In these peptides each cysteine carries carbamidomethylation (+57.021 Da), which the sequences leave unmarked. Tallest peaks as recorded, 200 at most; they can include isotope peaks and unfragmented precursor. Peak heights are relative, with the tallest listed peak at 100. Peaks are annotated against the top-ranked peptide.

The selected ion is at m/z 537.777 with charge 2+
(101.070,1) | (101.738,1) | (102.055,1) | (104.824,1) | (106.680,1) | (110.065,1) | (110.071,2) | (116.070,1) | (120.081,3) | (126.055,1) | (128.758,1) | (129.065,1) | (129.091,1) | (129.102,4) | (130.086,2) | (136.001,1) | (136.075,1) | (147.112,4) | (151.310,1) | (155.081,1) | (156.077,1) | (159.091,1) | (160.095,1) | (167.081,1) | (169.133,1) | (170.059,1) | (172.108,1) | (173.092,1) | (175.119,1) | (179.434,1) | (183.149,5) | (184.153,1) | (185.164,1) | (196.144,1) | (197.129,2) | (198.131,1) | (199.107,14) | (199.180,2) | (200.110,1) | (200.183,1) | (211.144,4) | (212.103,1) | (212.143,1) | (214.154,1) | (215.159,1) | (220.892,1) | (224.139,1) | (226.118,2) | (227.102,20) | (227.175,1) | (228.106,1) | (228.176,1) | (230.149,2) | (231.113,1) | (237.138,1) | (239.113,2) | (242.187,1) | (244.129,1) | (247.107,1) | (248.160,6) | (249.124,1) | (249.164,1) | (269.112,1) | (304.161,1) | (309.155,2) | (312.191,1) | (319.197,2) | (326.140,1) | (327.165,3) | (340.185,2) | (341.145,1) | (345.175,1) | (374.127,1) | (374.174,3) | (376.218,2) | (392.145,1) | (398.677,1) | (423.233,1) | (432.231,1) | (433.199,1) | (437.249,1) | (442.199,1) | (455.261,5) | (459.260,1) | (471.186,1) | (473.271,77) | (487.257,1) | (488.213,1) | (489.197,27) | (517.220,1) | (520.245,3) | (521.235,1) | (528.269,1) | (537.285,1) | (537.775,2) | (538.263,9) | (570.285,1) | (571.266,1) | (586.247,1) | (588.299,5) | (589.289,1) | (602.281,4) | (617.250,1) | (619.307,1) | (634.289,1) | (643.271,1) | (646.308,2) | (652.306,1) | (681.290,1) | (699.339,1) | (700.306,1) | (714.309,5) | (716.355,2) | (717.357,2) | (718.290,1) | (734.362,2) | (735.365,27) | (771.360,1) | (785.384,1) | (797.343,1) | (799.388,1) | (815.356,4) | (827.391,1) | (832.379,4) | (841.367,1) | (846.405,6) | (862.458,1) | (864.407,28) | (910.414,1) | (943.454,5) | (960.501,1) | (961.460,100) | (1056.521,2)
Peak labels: 101.07 internal GA-28, 102.06 imm E, 120.08 imm F, 129.07 internal GA, 129.10 y1-18, 130.09 y1-17, 147.11 y1, 155.08 internal PG, 173.09 internal AT, 183.15 a2, 184.15 a2 M+1, 199.11 internal PE-28, 200.11 internal PE-28 M+1, 211.14 b2, 226.12 internal PGA, 227.10 internal PE, 228.11 internal PE M+1, 230.15 y2-18, 237.14 y5^2+, 248.16 y2, 249.16 y2 M+1, 312.19 a3, 319.20 y3, 327.17 internal PGAT, 340.19 b3, 341.15 internal DPGA, 376.22 y4, 392.15 internal EFD, 455.26 y5-18, 459.26 a4, 473.27 y5, 487.26 b4, 489.20 internal PEFD, 537.78 precursor^2+, 570.29 y6-18, 571.27 y6-17, 586.25 internal PEFDP, 588.30 y6, 602.28 b5, 643.27 internal PEFDPG, 699.34 b6, 717.36 y7-18, 735.37 y7, 827.39 b8, 846.41 y8-18, 864.41 y8, 943.45 y9-18, 961.46 y9
First choice: IPEFDPGATK 99%
Theoretical neutral mass: 1073.5393 Da; Backbone bonds with an ion: 9 of 9

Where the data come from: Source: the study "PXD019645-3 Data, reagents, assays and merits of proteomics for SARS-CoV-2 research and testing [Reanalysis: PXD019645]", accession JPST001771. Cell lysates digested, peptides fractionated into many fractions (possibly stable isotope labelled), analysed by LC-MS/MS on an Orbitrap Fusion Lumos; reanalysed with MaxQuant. The sample: material: cells. Digestion was done with trypsin. Note that the instrument was Orbitrap Fusion Lumos.